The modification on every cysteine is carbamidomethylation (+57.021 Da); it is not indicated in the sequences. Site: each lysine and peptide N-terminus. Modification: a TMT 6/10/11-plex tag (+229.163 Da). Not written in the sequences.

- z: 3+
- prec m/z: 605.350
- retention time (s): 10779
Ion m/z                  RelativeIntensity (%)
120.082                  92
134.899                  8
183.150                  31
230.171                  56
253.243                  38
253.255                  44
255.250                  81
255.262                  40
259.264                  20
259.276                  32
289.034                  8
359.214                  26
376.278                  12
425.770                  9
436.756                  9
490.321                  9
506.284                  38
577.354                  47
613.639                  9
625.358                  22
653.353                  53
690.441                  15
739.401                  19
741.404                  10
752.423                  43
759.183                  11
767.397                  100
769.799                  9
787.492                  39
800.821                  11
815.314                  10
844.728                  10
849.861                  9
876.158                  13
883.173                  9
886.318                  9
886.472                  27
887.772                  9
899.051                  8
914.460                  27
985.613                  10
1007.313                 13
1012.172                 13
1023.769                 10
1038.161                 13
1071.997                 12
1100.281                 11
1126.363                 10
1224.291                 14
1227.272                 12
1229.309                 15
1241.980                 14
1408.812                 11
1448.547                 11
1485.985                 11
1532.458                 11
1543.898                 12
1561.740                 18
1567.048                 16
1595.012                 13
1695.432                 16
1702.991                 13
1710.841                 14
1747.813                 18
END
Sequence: EFFNFLPLSNK
Probability correct: 99%
Elemental formula: C82[13C]8H134N16[15N]2O21 | Calculated mass: 1813.0180 Da | Matched intensity: 42% | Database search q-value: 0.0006 | From protein: Propionyl-CoA carboxylase beta chain, mitochondrial (MGAL_10B075948, A0A8B6EPF5) | Residues: 70-80 | Organism: Mytilus galloprovincialis | Neutral mass: 1813.028 Da | Order taken from the database: none
Peak annotations: 767.397 -> b4, 120.082 -> imm. F, 230.171 -> intact tag, 653.353 -> b3, 577.354 -> y3, 787.492 -> y5, 506.284 -> b2, 914.460 -> b5, 886.472 -> a5, 359.214 -> b1, 625.358 -> a3, 739.401 -> a4, 690.441 -> y4, 376.278 -> y1, 490.321 -> y2

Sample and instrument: Organism(s): Mytilus galloprovincialis. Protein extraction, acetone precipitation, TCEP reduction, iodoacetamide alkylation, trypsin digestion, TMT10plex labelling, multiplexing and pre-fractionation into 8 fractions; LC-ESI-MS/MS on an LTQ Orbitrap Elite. Recorded for this sample: material: oocytes; multiplexed conditions: seawater control, DMSO 1.5 M, ethylene glycol 1.5 M, each cryoprotectant with flash freezing or monitored slow freezing; fraction: 8. Proteolytic enzyme: trypsin. Source instrument: LTQ Orbitrap Elite.